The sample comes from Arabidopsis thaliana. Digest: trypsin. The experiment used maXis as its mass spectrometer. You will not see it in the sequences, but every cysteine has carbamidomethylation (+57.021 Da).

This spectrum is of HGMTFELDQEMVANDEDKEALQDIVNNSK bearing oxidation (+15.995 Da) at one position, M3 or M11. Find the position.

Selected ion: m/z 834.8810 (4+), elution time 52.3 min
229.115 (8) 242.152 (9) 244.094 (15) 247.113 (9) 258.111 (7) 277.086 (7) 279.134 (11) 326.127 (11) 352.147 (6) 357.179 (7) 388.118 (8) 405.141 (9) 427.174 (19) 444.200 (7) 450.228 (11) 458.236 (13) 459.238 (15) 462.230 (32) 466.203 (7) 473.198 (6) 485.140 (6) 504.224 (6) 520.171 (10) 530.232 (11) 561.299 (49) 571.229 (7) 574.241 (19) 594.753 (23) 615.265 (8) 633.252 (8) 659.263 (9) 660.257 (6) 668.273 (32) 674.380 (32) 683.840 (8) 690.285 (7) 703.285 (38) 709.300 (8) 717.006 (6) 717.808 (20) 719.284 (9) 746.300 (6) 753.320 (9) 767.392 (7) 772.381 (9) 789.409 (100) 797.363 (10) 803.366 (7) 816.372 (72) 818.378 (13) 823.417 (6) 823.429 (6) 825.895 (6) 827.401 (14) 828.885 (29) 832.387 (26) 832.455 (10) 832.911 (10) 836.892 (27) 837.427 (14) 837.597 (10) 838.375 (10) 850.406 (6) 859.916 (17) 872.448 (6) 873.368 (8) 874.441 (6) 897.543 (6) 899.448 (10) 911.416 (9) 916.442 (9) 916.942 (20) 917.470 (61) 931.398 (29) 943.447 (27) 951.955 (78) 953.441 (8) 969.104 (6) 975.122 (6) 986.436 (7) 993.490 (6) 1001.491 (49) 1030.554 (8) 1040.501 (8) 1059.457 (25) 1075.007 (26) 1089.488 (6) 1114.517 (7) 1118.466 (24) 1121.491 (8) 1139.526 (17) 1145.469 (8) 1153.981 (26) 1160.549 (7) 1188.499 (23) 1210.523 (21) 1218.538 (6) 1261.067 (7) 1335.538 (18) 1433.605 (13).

M11, not M3, is consistent with b6 at 703.285, b7 at 816.372 and b8 at 931.398. site: M11 | peptide: HGMTFELDQEM[Oxidation]VANDEDKEALQDIVNNSK.

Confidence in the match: confident, 99%
Peak annotations: 242.152 internal LQ, 244.094 internal DQ, 247.113 internal M[Oxidation]V, 258.111 internal QE, 277.086 internal EM[Oxidation], 326.127 b3, 352.147 b6^2, 357.179 internal LDQ, 405.141 internal QEM[Oxidation], 427.174 b4, 459.238 y8^2, 462.230 y4, 466.203 b8^2, 520.171 internal DQEM[Oxidation], 530.232 b9^2, 561.299 y5, 574.241 b5, 594.753 b10^2, 659.263 b11-H2O^2, 668.273 b11^2, 674.380 y6, 703.285 b6, 717.006 y19^3, 717.808 b12^2, 753.320 b13^2, 772.381 y7-NH3, 789.409 y7, 816.372 b7, 850.406 y15-H2O^2, 916.442 y16^2, 917.470 y8, 931.398 b8, 943.447 y17-NH3^2, 951.955 y17^2, 1001.491 y18^2, 1030.554 y9, 1059.457 b9, 1075.007 y19^2, 1118.466 b19^2, 1139.526 y20^2, 1145.469 b20-NH3^2, 1153.981 b20^2, 1188.499 b10, 1210.523 b21^2, 1261.067 y22^2, 1335.538 b11